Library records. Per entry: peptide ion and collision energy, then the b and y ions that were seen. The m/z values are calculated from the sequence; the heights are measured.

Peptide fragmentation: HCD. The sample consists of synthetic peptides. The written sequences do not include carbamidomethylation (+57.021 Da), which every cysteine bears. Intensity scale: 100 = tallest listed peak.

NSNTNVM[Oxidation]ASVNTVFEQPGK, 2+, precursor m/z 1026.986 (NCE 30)
147.113:4.7 "y1"
202.082:18.5 "b2"
204.134:5.4 "y2"
301.187:100.0 "y3"
316.125:4.9 "b3"
417.173:6.2 "b4"
429.246:11.5 "y4"
531.216:4.5 "b5"
558.288:17.5 "y5"
630.284:17.5 "b6"
705.357:30.8 "y6"
804.425:3.2 "y7"
905.473:10.2 "y8"
1019.516:21.8 "y9"
1118.584:11.4 "y10"
1205.616:23.0 "y11"
1276.653:17.5 "y12"
1423.689:16.4 "y13"
1522.757:4.0 "y14"

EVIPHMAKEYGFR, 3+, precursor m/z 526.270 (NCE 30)
175.119:4.6 "y1"
229.118:18.9 "b2"
271.640:1.1 "y4(2+)"
322.187:2.0 "y2"
342.202:1.3 "b3"
379.209:11.7 "y3"
400.208:3.1 "y6(2+)"
435.727:1.7 "y7(2+)"
501.247:9.6 "y8(2+)"
542.272:18.2 "y4"
569.777:49.0 "y9(2+)"
618.303:100.0 "y10(2+)"
671.315:13.9 "y5"
674.845:15.3 "y11(2+)"
724.379:1.2 "y12(2+)"
799.410:6.6 "y6"
870.447:14.9 "y7"
1001.487:19.9 "y8"
1138.546:2.6 "y9"

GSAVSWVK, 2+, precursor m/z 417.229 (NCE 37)
145.061:47.3 "b2"
147.113:87.1 "y1"
216.098:12.6 "b3"
246.181:100.0 "y2"
315.166:2.2 "b4"
432.261:29.1 "y3"
519.293:97.4 "y4"
618.361:46.0 "y5"
689.398:19.2 "y6"

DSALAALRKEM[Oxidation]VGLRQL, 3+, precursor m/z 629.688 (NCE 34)
132.102:3.8 "y1"
203.066:21.4 "b2"
260.160:1.2 "y2"
274.103:29.8 "b3"
387.187:9.3 "b4"
416.262:1.8 "y3"
458.225:3.1 "b5"
528.296:1.6 "b10(2+)"
529.346:1.4 "y4"
545.308:1.3 "y9(2+)"
586.367:13.6 "y5"
601.814:1.2 "b11(2+)"
623.358:5.4 "y10(2+)"
679.900:12.5 "y11(2+)"
685.436:6.5 "y6"
715.419:40.3 "y12(2+)"
750.938:100.0 "y13(2+)"
807.480:35.5 "y14(2+)"
814.451:1.1 "b15(2+)"
832.471:3.4 "y7"
842.998:15.7 "y15(2+)"
926.542:0.9 "b9"
961.514:1.4 "y8"
1089.609:1.3 "y9"

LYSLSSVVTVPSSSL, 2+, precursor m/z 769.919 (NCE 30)
132.102:4.3 "y1"
219.134:10.3 "y2"
277.155:3.0 "b2"
306.166:6.4 "y3"
364.187:3.8 "b3"
393.198:3.1 "y4"
477.271:1.4 "b4"
490.251:100.0 "y5"
564.303:1.4 "b5"
589.319:8.3 "y6"
651.335:1.1 "b6"
690.367:1.3 "y7"
750.403:2.7 "b7"
789.435:1.8 "y8"
849.472:1.8 "b8"
950.519:0.9 "b9"
1146.641:0.9 "b11"

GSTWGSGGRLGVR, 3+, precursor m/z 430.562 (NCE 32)
145.061:3.6 "b2"
175.119:11.0 "y1"
274.187:1.1 "y2"
331.209:3.1 "y3"
357.722:4.6 "y7(2+)"
401.238:10.4 "y8(2+)"
429.749:100.0 "y9(2+)"
444.293:3.5 "y4"
522.789:57.9 "y10(2+)"
573.312:14.3 "y11(2+)"
858.490:0.8 "y9"

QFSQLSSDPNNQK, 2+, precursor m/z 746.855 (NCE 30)
147.113:10.5 "y1"
275.171:3.7 "y2"
276.134:18.9 "b2"
363.166:17.4 "b3"
389.214:4.8 "y3"
600.310:100.0 "y5"
604.309:4.3 "b5"
715.337:23.1 "y6"
802.369:24.0 "y7"
889.401:74.3 "y8"
1002.485:33.2 "y9"
1217.576:33.3 "y11"

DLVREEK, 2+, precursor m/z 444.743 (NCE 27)
147.113:66.5 "y1"
229.118:41.2 "b2"
276.155:48.8 "y2"
330.687:13.1 "y5(2+)"
387.229:100.0 "y6(2+)"
484.288:14.1 "b4"
561.299:32.4 "y4"
613.330:84.2 "b5"
660.367:100.0 "y5"
742.373:82.8 "b6"
773.452:1.4 "y6"

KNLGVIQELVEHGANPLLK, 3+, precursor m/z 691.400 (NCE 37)
147.113:100.0 "y1"
187.144:10.9 "y3(2+)"
260.197:69.8 "y2"
356.229:23.7 "b3"
377.235:10.1 "b7(2+)"
425.251:20.2 "y8(2+)"
470.334:45.1 "y4"
512.319:31.7 "b5"
625.403:22.2 "b6"
709.394:19.4 "b13(2+)"
712.435:52.4 "y7"
744.912:23.0 "b14(2+)"
753.462:17.5 "b7"
780.941:10.9 "y14(2+)"
801.934:61.8 "b15(2+)"
849.494:40.9 "y8"
850.460:25.4 "b16(2+)"
882.504:29.4 "b8"
978.537:35.7 "y9"
1077.605:19.1 "y10"
1094.657:10.2 "b10"
1319.732:14.6 "y12"

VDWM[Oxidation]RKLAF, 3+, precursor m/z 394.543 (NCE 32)
166.086:100.0 "y1"
215.103:15.6 "b2"
237.123:54.0 "y2"
350.207:1.3 "y3"
391.223:9.1 "y6(2+)"
473.252:2.2 "b7(2+)"
484.263:52.0 "y7(2+)"
508.771:1.5 "b8(2+)"
541.776:78.8 "y8(2+)"
634.404:21.0 "y5"
781.439:22.4 "y6"

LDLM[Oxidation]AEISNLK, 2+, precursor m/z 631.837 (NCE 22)
147.113:6.9 "y1"
229.118:16.2 "b2"
260.197:5.1 "y2"
342.202:16.9 "b3"
374.240:8.2 "y3"
387.721:0.1 "y7(2+)"
461.272:25.0 "y4"
489.238:22.2 "b4"
517.781:100.0 "y9(2+)"
560.275:9.2 "b5"
574.356:16.9 "y5"
575.295:7.5 "y10(2+)"
689.317:9.9 "b6"
703.398:19.6 "y6"
774.436:38.8 "y7"
802.401:6.9 "b7"
889.434:1.7 "b8"
921.471:19.6 "y8"
1003.477:1.3 "b9"
1034.555:7.5 "y9"
1116.561:2.2 "b10"
1149.582:5.9 "y10"

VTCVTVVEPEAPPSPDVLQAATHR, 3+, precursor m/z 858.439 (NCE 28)
175.119:3.3 "y1"
201.123:5.6 "b2"
312.178:1.0 "y2"
342.183:0.6 "y6(2+)"
361.154:11.7 "b3"
413.226:2.6 "y3"
460.222:7.3 "b4"
484.263:1.7 "y4"
554.299:2.6 "y10(2+)"
555.300:2.5 "y5"
561.270:6.7 "b5"
646.341:2.3 "y12(2+)"
660.339:8.3 "b6"
683.358:2.6 "y6"
694.868:100.0 "y13(2+)"
730.386:11.9 "y14(2+)"
759.407:4.1 "b7"
794.908:1.5 "y15(2+)"
796.442:2.6 "y7"
843.434:71.1 "y16(2+)"
888.450:3.6 "b8"
895.511:3.2 "y8"
907.955:11.0 "y17(2+)"
957.489:13.7 "y18(2+)"
985.502:0.8 "b9"
1007.024:4.5 "y19(2+)"
1010.538:1.1 "y9"
1057.547:9.7 "y20(2+)"
1107.082:3.8 "y21(2+)"
1107.591:9.8 "y10"
1185.582:1.1 "b11"
1194.623:1.7 "y11"
1291.675:8.7 "y12"
1388.728:18.9 "y13"
1459.765:1.6 "y14"
1685.861:1.6 "y16"